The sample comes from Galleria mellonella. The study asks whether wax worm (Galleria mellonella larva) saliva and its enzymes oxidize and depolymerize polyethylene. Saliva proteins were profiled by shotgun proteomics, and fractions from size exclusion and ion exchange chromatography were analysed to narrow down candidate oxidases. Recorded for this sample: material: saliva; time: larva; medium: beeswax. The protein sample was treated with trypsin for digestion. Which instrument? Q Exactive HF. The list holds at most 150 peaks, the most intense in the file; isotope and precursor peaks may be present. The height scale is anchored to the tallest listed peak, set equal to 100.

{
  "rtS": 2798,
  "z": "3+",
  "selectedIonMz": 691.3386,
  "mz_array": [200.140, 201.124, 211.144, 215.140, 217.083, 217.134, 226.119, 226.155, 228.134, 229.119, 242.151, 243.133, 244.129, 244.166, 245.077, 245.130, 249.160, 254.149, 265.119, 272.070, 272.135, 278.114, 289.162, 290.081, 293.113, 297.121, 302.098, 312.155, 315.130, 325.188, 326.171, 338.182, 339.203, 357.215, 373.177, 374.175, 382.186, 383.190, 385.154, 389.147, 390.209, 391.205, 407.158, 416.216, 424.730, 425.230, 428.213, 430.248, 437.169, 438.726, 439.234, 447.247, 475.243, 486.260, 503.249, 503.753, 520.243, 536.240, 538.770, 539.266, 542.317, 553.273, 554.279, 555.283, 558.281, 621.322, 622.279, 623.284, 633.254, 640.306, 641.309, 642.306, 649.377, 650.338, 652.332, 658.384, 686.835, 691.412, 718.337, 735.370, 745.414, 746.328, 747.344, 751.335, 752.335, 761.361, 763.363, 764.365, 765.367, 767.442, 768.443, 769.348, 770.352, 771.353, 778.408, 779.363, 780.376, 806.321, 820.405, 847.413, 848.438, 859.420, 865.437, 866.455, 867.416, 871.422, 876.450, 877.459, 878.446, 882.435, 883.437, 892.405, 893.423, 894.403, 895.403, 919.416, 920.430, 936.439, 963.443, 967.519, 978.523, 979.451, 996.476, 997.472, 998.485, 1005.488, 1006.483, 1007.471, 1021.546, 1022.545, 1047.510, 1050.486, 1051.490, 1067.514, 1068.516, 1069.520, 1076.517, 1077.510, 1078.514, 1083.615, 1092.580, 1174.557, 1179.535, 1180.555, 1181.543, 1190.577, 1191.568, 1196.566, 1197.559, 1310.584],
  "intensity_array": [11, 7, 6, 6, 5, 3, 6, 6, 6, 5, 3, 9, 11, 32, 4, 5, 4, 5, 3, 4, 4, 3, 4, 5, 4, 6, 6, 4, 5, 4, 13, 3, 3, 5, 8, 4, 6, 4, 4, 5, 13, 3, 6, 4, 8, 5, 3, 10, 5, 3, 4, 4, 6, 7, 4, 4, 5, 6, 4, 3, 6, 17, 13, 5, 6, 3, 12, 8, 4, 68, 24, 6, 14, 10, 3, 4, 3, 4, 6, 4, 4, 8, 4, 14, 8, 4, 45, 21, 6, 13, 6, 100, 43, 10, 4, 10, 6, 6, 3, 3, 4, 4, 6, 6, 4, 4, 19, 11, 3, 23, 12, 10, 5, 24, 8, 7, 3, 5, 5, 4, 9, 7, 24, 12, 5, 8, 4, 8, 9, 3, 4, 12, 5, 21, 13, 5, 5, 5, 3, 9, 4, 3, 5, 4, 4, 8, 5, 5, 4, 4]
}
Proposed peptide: IGK(cm)EYNIEANIESYTNR
Confidence: 60%
Close rivals: something else (40%)
Measured neutral mass: 2070.994 Da
Ion assignments:
internal NI-CO	200.140
internal IE-CO	215.140
internal ES	217.083
internal NI	228.134
internal IE	243.133
internal GK(cm)	244.129
internal YT	265.119
y(2)-NH3	272.135
internal YN	278.114
y(2)	289.162
internal EY	293.113
internal EAN-H2O	297.121
internal EAN	315.130
b(3)-H2O	339.203
b(3)	357.215
b(6) 2+	382.186
internal EYN-H2O	389.147
y(3)	390.209
internal EYN	407.158
internal NIEA	428.213
b(7) 2+	438.726
b(4)	486.260
b(8) 2+	503.249
b(8) 2+ isotope	503.753
internal EYNI	520.243
y(4)-NH3	536.240
b(9) 2+	538.770
y(4)	553.273
y(5)	640.306
y(5) isotope	641.309
b(11) 2+	652.332
a(6)	735.370
b(6)-NH3	746.328
y(6)-H2O	751.335
y(6)-H2O isotope	752.335
b(6)	763.363
b(6) isotope	764.365
b(6) 2nd isotope	765.367
y(6)	769.348
y(6) isotope	770.352
y(6) 2nd isotope	771.353
b(7)-NH3	859.420
b(7)	876.450
b(7) isotope	877.459
y(7)	882.435
y(7) isotope	883.437
y(8)-NH3	979.451
y(8)	996.476
y(8) isotope	997.472
y(8) 2nd isotope	998.485
b(8)	1005.488
b(8) isotope	1006.483
y(9)-NH3	1050.486
y(9)-NH3 isotope	1051.490
y(9)	1067.514
y(9) isotope	1068.516
y(9) 2nd isotope	1069.520
b(9)	1076.517
b(9) isotope	1077.510
b(9) 2nd isotope	1078.514
y(10)-NH3	1179.535
b(10)	1190.577
y(10)	1196.566
y(10) isotope	1197.559